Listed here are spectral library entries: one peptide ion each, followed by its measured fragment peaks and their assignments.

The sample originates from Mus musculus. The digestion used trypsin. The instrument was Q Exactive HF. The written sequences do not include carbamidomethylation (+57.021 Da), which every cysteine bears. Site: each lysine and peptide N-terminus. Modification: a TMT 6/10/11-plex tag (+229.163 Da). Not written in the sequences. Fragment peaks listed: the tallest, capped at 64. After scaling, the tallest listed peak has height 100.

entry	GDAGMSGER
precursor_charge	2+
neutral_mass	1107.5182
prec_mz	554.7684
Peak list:
101.072: 6, 102.056: 29 [imm E], 104.053: 17 [imm M], 110.072: 11, 112.087: 19 [imm R-17],
115.087: 12, 116.071: 21, 145.061: 6 [int(SG)], 154.061: 6, 158.093: 35 [y1-17],
159.077: 8 [int(DA-28)], 161.092: 7, 171.077: 27, 175.119: 100 [y1], 186.153: 6,
187.071: 11 [int(DA)], 188.160: 9, 189.087: 10, 214.909: 8, 217.082: 6,
226.119: 7, 230.171: 81 [intact tag], 269.125: 11, 287.135: 7 [y2-17], 287.191: 12 [b1],
300.119: 14, 304.162: 8 [y2], 326.147: 7, 330.234: 13, 344.157: 10 [y3-17],
361.183: 7 [y3], 365.674: 7, 376.276: 51, 402.219: 49 [b2], 431.189: 13 [y4-17],
445.261: 7 [a3], 447.313: 8, 448.216: 7 [y4], 473.256: 14 [b3], 473.329: 7,
487.306: 6, 502.282: 6 [a4], 504.336: 12, 522.290: 6, 530.278: 66 [b4],
591.365: 17, 633.324: 24 [a5], 636.279: 7 [y6], 661.318: 34 [b5], 692.416: 23,
707.316: 79 [y7], 720.356: 10 [a6], 730.342: 7 [b6-18], 748.353: 14 [b6], 805.378: 20 [b7],
822.344: 6 [y8], 879.363: 9, 906.418: 14, 933.381: 7, 934.393: 14,
936.388: 6, 950.402: 20, 951.400: 39, 953.408: 28
Confidence: 99%

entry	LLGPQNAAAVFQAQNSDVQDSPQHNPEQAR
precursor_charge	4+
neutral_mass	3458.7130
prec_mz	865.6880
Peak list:
101.072: 8 [imm Q], 110.072: 5 [imm H], 115.087: 4, 120.081: 27 [imm F], 158.093: 5 [y1-17],
165.102: 7, 175.119: 9 [y1], 183.077: 3, 186.087: 4 [int(NA)], 200.103: 7 [int(QA)],
202.082: 3 [int(NS)], 219.150: 4, 226.083: 3, 226.119: 9 [int(PQ)], 230.170: 13 [intact tag],
246.156: 5 [y2], 276.135: 15 [int(FQ)], 305.710: 3, 311.135: 4, 314.223: 12,
315.259: 4 [a1], 323.135: 7, 329.239: 4, 340.162: 7 [int(PQN)], 343.254: 14 [b1],
347.172: 5 [int(FQA)], 369.740: 17, 374.215: 9 [y3], 397.184: 4 [int(GPQN)], 404.250: 5,
418.247: 9, 426.761: 51, 428.141: 4, 453.767: 4, 456.339: 26 [b2],
461.778: 4, 462.280: 100, 476.308: 4, 489.286: 3, 497.799: 14,
513.360: 55 [b3], 530.351: 4, 533.317: 3, 582.281: 3 [y10^2], 583.284: 4 [y5-17],
589.393: 6, 600.311: 45 [y5], 627.440: 3, 697.327: 5 [y6-17], 710.479: 4 [a5],
714.354: 22 [y6], 738.473: 30 [b5], 752.456: 4, 851.413: 15 [y7], 852.515: 14 [b6],
923.553: 12 [b7], 979.473: 3 [y8], 994.590: 14 [b8], 1065.627: 19 [b9], 1076.525: 21 [y9],
1163.557: 21 [y10], 1164.698: 5 [b10], 1278.583: 8 [y11], 1406.642: 6 [y12]
Confidence: 99%

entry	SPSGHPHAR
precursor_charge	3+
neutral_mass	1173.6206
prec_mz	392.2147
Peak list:
110.072: 100 [imm H], 112.087: 2 [imm R-17], 114.067: 1, 115.087: 2, 116.071: 2,
136.076: 2, 138.066: 1, 149.024: 20, 158.093: 3 [y1-17], 162.103: 2,
166.061: 7, 167.034: 1, 167.093: 5 [int(GH-28)], 173.150: 1, 175.119: 20 [y1],
176.160: 1, 181.108: 2 [int(HA-28)], 192.111: 11 [y3^2], 193.634: 2, 195.088: 1 [int(GH)],
197.104: 1, 207.124: 5 [int(HP-28)], 209.104: 6 [int(HA)], 214.431: 1, 224.104: 1,
226.130: 1, 228.145: 1 [y2-18], 229.130: 2 [y2-17], 230.170: 13 [intact tag], 231.632: 1,
235.119: 25 [int(HP)], 240.638: 8 [y4^2], 246.156: 13 [y2], 287.192: 2, 289.207: 7 [a1],
305.173: 1, 306.156: 3 [int(PHA)], 316.200: 1, 317.202: 26 [b1], 323.182: 3,
334.190: 4, 348.177: 2, 351.178: 2, 366.189: 6 [y3-17], 376.173: 1,
383.215: 20 [y3], 384.245: 2, 420.236: 1, 462.256: 1 [y4-18], 463.241: 5 [y4-17],
473.293: 6 [a3], 480.268: 36 [y4], 483.277: 3 [b3-18], 501.288: 18 [b3], 512.304: 2,
528.300: 3, 529.311: 1, 530.314: 14 [a4], 540.299: 4 [b4-18], 557.306: 2,
558.309: 33 [b4], 667.372: 6 [a5], 695.367: 2 [b5], 761.382: 2 [y7]
Confidence: 99%

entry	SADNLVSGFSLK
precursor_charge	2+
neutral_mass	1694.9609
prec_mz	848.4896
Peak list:
101.072: 2, 102.056: 3, 110.072: 18, 112.087: 3, 116.071: 2,
120.081: 13 [imm F], 136.076: 10, 158.093: 3, 159.092: 3, 173.150: 6,
175.119: 16, 175.156: 4, 176.160: 6, 183.150: 3, 186.153: 6,
188.160: 10, 197.129: 2, 212.103: 2, 229.167: 3, 230.171: 100 [intact tag],
231.098: 3, 248.181: 6, 273.213: 4, 287.192: 7, 289.208: 2 [a1],
301.244: 6, 315.260: 3, 317.203: 6 [b1], 326.147: 2, 329.239: 8,
343.254: 4, 345.196: 3, 358.266: 6 [y1-18], 376.276: 35 [y1], 386.260: 8,
388.237: 3 [b2], 417.246: 8, 442.324: 3, 463.309: 4, 470.759: 2,
473.328: 3, 489.360: 4 [y2], 503.267: 14 [b3], 505.319: 6, 521.331: 3,
549.325: 7, 576.394: 5 [y3], 617.311: 11 [b4], 618.404: 7, 620.399: 6,
648.393: 8, 702.396: 6 [a5], 723.375: 3, 730.396: 9 [b5], 761.477: 4,
780.483: 3 [y5], 804.473: 2, 816.965: 6, 829.462: 4 [b6], 830.479: 3,
867.515: 5 [y6], 966.591: 2 [y7], 1474.797: 2, 1475.796: 2
Confidence: 99%

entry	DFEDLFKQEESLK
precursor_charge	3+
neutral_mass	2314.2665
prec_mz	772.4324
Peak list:
101.071: 7 [imm Q], 102.055: 16 [imm E], 110.072: 5, 120.081: 40 [imm F], 141.066: 5,
173.150: 7, 175.119: 5, 176.160: 7, 186.153: 6, 188.160: 9,
195.076: 6, 205.064: 13, 213.087: 5, 230.170: 100 [intact tag], 233.165: 4,
240.098: 10, 241.082: 12, 248.181: 6, 258.108: 11, 259.075: 12,
259.092: 4, 273.212: 6, 274.086: 8, 277.085: 7, 317.202: 16 [a1],
345.197: 21 [b1], 369.141: 6, 376.276: 70 [y1], 385.117: 6, 447.313: 82,
464.270: 5 [a2], 475.288: 8, 489.360: 9 [y2], 492.267: 4 [b2], 503.282: 35,
546.382: 31, 566.279: 6, 576.392: 12 [y3], 588.371: 11, 616.366: 50,
621.309: 10 [b3], 633.414: 65, 670.820: 6, 677.374: 5 [b7^2], 705.436: 8 [y4],
717.414: 6, 736.336: 41 [b4], 745.409: 62, 746.496: 22, 790.478: 6 [y9^2],
834.477: 6 [y5], 846.455: 9, 849.414: 8 [b5], 856.449: 5, 874.451: 46,
891.477: 10, 893.566: 8, 962.534: 8 [y6], 974.515: 7, 996.485: 7 [b6],
1002.511: 28, 1013.509: 4, 1079.582: 8, 1131.554: 23
Confidence: 99%